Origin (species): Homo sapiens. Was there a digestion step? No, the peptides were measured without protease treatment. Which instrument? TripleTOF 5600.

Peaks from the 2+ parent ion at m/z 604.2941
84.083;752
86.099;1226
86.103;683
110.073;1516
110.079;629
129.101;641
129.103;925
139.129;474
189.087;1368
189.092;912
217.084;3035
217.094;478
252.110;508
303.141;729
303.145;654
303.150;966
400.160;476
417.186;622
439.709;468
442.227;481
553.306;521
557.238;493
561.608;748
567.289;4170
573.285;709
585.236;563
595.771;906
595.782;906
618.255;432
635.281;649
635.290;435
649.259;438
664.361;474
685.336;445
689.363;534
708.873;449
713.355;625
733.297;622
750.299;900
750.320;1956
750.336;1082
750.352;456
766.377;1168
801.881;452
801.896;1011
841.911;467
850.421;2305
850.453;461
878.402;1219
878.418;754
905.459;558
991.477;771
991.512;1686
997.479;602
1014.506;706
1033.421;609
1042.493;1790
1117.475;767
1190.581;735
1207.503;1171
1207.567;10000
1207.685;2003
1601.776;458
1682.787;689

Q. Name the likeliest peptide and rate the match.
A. SEIKDFANHF [99%]

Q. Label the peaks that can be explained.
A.
imm L/I: 86.10
imm H: 110.07
a2: 189.09
b2: 217.08
y2: 303.15
y3-NH3: 400.16
y3: 417.19
y7 2+: 439.71
b5: 573.29
precursor-NH3 2+: 595.78
y5-NH3: 618.26
y5: 635.29
y6-NH3: 733.30
y6: 750.32
y7: 878.42
y8: 991.51
b9: 1042.49
precursor: 1207.57

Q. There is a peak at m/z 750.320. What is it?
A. The annotation at m/z 750.320 is y6, which stands for the last 6 residues (DFANHF), charge 1+.

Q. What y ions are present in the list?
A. y2, y3, y5, y6, y7 and y8.